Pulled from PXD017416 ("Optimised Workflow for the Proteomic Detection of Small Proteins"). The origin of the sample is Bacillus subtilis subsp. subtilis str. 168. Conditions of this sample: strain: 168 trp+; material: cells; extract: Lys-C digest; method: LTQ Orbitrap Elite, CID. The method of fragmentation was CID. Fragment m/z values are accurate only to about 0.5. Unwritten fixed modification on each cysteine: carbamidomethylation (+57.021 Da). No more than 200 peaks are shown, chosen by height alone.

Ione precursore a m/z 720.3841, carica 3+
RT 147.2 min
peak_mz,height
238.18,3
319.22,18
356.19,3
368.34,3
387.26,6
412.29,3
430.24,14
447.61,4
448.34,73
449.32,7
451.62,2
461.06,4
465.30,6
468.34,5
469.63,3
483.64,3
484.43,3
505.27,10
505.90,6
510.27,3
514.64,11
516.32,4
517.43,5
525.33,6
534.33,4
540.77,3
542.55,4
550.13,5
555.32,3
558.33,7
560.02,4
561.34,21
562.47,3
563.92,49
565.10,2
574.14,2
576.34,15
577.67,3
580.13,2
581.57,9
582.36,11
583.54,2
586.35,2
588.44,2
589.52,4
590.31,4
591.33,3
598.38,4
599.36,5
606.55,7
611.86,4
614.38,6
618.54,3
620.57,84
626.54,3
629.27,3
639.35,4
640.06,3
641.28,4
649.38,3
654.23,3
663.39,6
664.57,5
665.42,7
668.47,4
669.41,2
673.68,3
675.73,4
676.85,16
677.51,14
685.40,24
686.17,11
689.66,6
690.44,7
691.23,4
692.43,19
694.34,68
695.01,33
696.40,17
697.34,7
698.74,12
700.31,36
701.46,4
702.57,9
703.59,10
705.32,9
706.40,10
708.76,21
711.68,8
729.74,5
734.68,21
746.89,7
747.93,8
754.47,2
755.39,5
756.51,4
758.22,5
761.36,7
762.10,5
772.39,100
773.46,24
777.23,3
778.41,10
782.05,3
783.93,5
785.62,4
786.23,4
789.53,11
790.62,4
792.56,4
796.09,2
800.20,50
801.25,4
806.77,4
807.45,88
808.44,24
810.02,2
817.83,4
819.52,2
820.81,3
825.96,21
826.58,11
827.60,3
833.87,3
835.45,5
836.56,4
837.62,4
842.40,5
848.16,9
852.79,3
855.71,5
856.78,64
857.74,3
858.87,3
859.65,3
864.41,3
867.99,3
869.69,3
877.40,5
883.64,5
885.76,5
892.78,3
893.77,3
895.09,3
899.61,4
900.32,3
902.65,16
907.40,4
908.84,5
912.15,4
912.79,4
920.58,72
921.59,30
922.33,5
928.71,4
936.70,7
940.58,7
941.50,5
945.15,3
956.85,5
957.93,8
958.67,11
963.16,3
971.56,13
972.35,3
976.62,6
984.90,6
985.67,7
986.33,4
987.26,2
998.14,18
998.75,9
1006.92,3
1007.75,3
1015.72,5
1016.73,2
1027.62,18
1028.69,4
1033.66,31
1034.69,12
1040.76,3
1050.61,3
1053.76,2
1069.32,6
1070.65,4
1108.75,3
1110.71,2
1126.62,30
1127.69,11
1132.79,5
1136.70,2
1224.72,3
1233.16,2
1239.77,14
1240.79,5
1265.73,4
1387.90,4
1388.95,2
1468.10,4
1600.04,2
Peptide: [Carbamyl]-FKQEPVPSAVILDMLETAK
Certainty: 0.65
Not ruled out: FK[Carbamyl]QEPVPSAVILDMLETAK (prob. 0.20)
Positional isomers that this scan does not fully resolve.
Taxon: Bacillus subtilis
Measured neutral mass: 2158.130 Da
Assignments (best match): 772.39 -> b6, 807.45 -> y7, 620.57 -> b11++, 448.34 -> y4, 920.58 -> y8, 694.34 -> y13++, 856.78 -> b15++ or y16++, 800.20 -> b14++, 563.92 -> b10++, 1033.66 -> y9, 921.59 -> y8 13C, 1126.62 -> b10, 808.44 -> y7 13C, 773.46 -> b6 13C, 685.40 -> y13-H2O++, 734.68 -> b13++, 561.34 -> y5, 692.43 -> y6, 1027.62 -> b9, 998.14 -> b18-H2O++, 319.22 -> y3 or b2, 676.85 -> b12++, 576.34 -> b4, 430.24 -> b3-NH3 or y4-H2O, 1239.77 -> b11, 971.56 -> b17++, 1034.69 -> y9 13C, 514.64 -> b9++, 789.53 -> y7-H2O, 1127.69 -> b10 13C, 505.27 -> b9-H2O++, 848.16 -> y16-H2O++ or b15-NH3++, 449.32 -> y4 13C, 1240.79 -> b11 13C, 1387.90 -> y13, 1028.69 -> b9 13C, 790.62 -> y7-H2O 13C, 562.47 -> y5 13C, 754.47 -> b6-H2O, 1388.95 -> y13 13C